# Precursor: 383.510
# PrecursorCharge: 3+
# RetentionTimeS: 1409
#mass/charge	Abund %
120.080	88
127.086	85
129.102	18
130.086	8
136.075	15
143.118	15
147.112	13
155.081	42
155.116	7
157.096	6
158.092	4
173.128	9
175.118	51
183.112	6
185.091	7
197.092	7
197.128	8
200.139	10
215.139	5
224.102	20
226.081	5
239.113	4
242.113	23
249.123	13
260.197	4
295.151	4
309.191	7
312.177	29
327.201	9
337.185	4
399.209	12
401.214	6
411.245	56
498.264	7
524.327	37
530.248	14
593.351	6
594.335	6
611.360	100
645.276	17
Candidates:
1. FENLDMSHR - high
Modified residues: none; Chemical formula: C48H73N15O16S; Explained intensity: 29%; Backbone bonds with an ion: 5 of 8; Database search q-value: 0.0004; Protein's organism: Homo sapiens
Assigned peaks: 175.12 y1, 312.18 y2, 399.21 y3, 530.25 y4, 645.28 y5, 158.09 y1-NH3, 295.15 y2-NH3, 249.12 a2, 120.08 Imm-F

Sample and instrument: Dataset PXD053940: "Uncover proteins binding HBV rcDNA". The sample was obtained from Homo sapiens. Sample details: strain: HepG2-NTCP-K7; material: cell extract; time: 5 min; extract: streptavidin bead pull-down, urea elution. Digest: trypsin. The instrument in this experiment was Orbitrap Exploris 480; ions were fragmented by HCD.